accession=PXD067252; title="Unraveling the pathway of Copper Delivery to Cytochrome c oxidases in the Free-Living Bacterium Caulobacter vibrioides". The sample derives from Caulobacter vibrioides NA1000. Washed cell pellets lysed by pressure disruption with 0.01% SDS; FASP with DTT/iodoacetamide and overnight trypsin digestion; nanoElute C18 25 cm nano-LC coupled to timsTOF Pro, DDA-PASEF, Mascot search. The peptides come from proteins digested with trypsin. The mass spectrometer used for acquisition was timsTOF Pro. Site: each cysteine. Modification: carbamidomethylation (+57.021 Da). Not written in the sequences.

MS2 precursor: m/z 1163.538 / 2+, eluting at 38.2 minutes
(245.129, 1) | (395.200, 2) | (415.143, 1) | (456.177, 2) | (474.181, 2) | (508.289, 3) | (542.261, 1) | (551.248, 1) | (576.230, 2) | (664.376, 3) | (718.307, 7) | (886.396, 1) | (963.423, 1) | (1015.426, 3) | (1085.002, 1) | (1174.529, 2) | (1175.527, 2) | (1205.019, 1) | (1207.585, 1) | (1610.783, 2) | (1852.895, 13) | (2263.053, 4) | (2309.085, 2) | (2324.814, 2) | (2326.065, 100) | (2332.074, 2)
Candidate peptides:
1) GTDEAPFPAEGM(ox)SGGEIGVIGYR - 90%
Monoisotopic mass: 2325.0583 Da
Matched intensity: 85%
Protein: Acyl-CoA dehydrogenase (CCNA_03184, A0A0H3CAZ0)
Neutral mass: 2325.061 Da
Residues the ladder does not order: G1-A5, P6-F7, P8-A9, G11-I17, G18-V19, G21-R23
Fragment assignments: 395.200 y3+; 456.177 b5-H2O+; 474.181 b5+; 508.289 y4+; 542.261 internal PFPAE; 664.376 y6+; 718.307 b7+; 886.396 b9+; 1015.426 b10+; 1852.895 y18+; 2326.065 prec+